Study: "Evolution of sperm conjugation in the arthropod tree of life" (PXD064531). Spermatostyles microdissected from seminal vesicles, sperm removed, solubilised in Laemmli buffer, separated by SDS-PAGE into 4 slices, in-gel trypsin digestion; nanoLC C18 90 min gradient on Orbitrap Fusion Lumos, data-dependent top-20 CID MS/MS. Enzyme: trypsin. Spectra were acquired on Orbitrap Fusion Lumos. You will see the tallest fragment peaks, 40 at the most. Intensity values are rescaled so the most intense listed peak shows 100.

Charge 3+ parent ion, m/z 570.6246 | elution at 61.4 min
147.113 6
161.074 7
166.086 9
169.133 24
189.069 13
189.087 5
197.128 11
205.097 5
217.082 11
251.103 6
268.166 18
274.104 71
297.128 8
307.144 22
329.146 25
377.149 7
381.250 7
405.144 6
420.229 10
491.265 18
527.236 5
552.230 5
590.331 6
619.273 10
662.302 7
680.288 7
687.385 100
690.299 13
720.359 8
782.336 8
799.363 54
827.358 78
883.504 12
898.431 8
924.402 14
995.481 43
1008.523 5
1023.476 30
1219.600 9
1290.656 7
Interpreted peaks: 147.11 y1+ +K; 307.14 y2+ +C(+57.02); 420.23 y3+ +L; 491.27 y4+ +A; 590.33 y5+ +V; 687.39 y6+ +P; 883.50 y8+ +PV; 205.10 b2+ +FG; 527.24 b5+ +AHN; 690.30 b6+ +Y; 827.36 b7+ +H; 924.40 b8+ +P; 1023.48 b9+ +V; 1219.60 b11+ +PV; 1290.66 b12+ +A; 662.30 a6+; 799.36 a7+; 995.48 a9+; 169.13 PV-CO internal; 197.13 PV internal; 268.17 PVA internal; 381.25 PVAL internal; 552.23 HNYH internal
Leading candidate: FGAHNYHPVPVALC(+57.02)K
Probability correct: 99%
Calculated monoisotopic mass: 1708.8508 Da
Precursor mass error: +0.7 ppm
Matched intensity: 70%
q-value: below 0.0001
Measured neutral mass: 1708.852 Da